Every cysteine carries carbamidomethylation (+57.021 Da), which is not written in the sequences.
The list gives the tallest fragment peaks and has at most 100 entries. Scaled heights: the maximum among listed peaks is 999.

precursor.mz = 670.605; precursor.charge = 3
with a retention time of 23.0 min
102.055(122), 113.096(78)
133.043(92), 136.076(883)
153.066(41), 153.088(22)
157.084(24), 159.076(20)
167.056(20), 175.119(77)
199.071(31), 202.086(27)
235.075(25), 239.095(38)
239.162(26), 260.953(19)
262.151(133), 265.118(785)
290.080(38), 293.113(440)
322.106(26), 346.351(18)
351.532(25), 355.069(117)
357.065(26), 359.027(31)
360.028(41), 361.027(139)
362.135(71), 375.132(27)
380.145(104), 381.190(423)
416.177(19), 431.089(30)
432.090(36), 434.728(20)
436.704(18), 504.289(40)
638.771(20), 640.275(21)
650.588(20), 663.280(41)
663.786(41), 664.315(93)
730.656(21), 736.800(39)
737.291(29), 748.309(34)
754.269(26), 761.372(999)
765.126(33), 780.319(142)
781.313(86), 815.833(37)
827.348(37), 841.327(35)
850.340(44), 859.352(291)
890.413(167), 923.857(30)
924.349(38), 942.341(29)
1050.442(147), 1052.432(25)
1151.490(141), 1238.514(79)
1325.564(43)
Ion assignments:
ion	m/z
y4	504.29
y5	664.32
y6	761.37
y6++	381.19
y7	890.41
y8	1050.44
y9	1151.49
y10	1238.51
y11	1325.56
y11++	663.28
y12++	736.80
y13++	780.32
y14++	815.83
y15++	859.35
b2	293.11
b3	380.15
y7-H2O++	436.70
y15-CH4SO++	827.35
y15-H2O++	850.34
b3-H2O	362.14
b7-H2O	754.27
b9-H2O	942.34
a2	265.12
int SA	159.08
int SM(+15.99)	235.08
int CE	290.08
int SM(+15.99)S	322.11
imm. E	102.06
imm. C(cam)	133.04
imm. Y	136.08
y11++ 13C	663.79
Suggested sequence: YESASM(+15.99)SSTCEPCKSRN
Chance of being right: 99%
Molecular formula: C77H124N24O33S3 | Calculated mass: 2008.7925 Da | Explained intensity: 79% | Bonds covered: 12 of 16 | Protein: Pericentriolar material 1 protein (PCM1, Q15154) | Protein positions: 1316-1332

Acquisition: The sample was prepared from Homo sapiens. The sample: strain: Jurkat; extract: K-GG peptide immunoprecipitation; method: SILAC triple labelling (light/medium/heavy), basic reversed-phase fractionation; fraction: basic reversed-phase fraction 1. Fragmentation = HCD.